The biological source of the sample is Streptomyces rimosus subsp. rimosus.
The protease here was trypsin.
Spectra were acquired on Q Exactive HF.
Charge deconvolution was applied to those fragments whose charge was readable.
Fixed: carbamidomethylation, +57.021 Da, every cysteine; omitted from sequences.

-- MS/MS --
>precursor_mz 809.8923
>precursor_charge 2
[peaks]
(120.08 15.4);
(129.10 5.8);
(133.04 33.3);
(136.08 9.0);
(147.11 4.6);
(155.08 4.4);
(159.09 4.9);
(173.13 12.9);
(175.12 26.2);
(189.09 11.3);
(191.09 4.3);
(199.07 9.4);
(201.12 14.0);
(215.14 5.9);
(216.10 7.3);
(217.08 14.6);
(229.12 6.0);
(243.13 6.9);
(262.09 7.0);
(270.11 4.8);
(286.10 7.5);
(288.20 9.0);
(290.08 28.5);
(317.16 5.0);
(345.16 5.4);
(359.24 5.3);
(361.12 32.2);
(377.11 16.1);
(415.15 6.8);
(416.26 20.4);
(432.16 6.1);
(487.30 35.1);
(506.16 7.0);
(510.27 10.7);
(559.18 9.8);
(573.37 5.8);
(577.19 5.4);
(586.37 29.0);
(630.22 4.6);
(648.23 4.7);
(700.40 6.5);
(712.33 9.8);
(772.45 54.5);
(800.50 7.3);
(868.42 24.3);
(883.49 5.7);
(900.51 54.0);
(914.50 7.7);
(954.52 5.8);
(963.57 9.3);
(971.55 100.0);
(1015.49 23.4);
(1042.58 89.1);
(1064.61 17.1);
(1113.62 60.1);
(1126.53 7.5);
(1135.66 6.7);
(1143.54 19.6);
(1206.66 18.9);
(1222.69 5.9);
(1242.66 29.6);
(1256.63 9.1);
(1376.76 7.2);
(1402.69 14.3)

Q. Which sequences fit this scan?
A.
1. SECEAAAQWVAGALR, probability 90%

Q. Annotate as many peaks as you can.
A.
ion	m/z
Imm-C(cam)	133.04
Imm-W	159.09
y1	175.12
a2	189.09
b2-H2O	199.07
b2	217.08
internal EC-CO	262.09
y2	288.20
internal EC	290.08
y3	359.24
internal CEA	361.12
b3	377.11
y4	416.26
internal CEAA	432.16
y5	487.30
b4	506.16
b5-H2O	559.18
b5	577.19
y6	586.37
b6-H2O	630.22
b6	648.23
y7	772.45
y8-NH3	883.49
y8	900.51
y9-NH3	954.52
y9	971.55
y10	1042.58
y11	1113.62
y12	1242.66
y13	1402.69
Probably co-isolated: GGTFLQFGVSDYATR (2+), giving b3 216.10, y4 510.27, y6 712.33, y8 868.42, y9 1015.49, y10 1143.54, y11 1256.63